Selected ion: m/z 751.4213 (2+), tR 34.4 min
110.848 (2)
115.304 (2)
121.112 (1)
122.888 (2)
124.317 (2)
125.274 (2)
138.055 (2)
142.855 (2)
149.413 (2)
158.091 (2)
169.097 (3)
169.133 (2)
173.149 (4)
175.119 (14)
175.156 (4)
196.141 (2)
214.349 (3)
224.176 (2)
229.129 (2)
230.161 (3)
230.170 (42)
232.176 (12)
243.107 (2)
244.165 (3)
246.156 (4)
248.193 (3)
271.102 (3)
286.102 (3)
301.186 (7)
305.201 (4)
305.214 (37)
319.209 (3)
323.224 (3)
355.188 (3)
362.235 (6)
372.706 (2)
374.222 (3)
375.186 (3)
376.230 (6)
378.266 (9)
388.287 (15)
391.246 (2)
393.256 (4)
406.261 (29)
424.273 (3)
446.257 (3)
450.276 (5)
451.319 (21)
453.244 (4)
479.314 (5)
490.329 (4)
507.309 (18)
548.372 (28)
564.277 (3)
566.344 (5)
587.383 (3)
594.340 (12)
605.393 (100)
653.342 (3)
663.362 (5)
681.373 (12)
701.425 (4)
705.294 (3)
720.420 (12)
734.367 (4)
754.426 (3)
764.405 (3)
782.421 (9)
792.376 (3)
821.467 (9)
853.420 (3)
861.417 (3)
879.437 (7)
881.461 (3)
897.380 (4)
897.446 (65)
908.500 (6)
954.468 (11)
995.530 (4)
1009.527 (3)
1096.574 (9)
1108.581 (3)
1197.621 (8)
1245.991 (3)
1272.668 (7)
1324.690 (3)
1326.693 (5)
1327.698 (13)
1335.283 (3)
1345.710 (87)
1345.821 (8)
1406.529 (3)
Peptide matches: {"[TMTpro]-TTSSTDGPK[TMTpro]": 0.99}
PTMs: a TMTpro tag on the N-terminus and a TMTpro tag on K9 | Chemical formula: C51[13C]14H110N12[15N]4O23 | Calculated monoisotopic mass: 1500.8281 Da | Share of listed intensity explained: 52% | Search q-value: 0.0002 | Protein: CCR4-NOT transcription complex subunit 2 (Cnot2, Q8C5L3) | Location: 308-316 | Species: Mus musculus | Order not shown by the fragments: none
Ions assigned: 305.214 -> whole tag, 378.266 -> a1, 406.261 -> b1, 451.319 -> y1, 479.314 -> a2, 507.309 -> b2, 548.372 -> y2, 566.344 -> a3, 587.383 -> y3-H2O, 594.340 -> b3, 605.393 -> y3, 663.362 -> b4-H2O, 681.373 -> b4, 720.420 -> y4, 754.426 -> a5, 764.405 -> b5-H2O, 782.421 -> b5, 821.467 -> y5, 879.437 -> b6-H2O, 897.446 -> b6, 908.500 -> y6, 954.468 -> b7, 995.530 -> y7, 1096.574 -> y8

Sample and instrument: The sample under study is from Mus musculus. Proteins were subjected to digestion with trypsin. Instrument | Orbitrap Fusion Lumos.